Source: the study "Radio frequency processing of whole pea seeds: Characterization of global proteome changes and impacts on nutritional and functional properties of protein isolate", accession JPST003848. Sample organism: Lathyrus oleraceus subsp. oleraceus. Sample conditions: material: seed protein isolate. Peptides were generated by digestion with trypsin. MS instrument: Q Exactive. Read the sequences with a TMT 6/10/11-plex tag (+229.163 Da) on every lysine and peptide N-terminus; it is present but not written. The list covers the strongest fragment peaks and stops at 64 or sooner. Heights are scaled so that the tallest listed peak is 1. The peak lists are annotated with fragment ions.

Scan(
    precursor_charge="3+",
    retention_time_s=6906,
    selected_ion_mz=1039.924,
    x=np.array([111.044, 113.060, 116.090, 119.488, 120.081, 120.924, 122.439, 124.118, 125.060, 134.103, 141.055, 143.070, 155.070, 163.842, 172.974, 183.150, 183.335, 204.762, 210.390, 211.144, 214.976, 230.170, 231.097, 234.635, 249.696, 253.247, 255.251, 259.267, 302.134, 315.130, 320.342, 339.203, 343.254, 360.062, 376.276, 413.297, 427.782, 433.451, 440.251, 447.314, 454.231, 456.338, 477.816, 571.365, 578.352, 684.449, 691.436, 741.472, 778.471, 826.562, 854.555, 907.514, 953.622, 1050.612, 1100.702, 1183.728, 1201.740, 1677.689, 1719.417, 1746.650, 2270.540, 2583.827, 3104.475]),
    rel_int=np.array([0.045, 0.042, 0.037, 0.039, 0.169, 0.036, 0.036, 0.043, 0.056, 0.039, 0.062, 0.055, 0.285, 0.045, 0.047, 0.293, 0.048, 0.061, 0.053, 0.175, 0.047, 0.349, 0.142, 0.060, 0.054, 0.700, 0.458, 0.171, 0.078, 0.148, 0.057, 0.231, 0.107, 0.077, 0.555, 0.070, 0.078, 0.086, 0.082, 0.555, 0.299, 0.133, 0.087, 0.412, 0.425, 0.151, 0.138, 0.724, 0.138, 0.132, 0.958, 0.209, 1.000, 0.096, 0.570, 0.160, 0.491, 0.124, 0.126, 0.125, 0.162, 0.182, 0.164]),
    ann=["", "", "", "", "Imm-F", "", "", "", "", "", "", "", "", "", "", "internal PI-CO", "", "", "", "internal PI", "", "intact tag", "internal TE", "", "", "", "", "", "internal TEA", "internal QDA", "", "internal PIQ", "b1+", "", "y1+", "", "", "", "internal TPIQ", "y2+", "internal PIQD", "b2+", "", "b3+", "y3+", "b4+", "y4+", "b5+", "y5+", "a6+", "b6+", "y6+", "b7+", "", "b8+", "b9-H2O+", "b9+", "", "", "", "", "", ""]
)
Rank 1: LIDLGLVFTPIQDAITEAAESLMAK (prob. 99%)
Modifications: only the fixed ones | Elemental formula: C136[13C]8H239N29[15N]2O42S | Explained intensity: 69% | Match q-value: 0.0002 | Organism: Pisum sativum | Neutral mass: 3116.750 Da | Order not fixed by the main ion series: P10-A19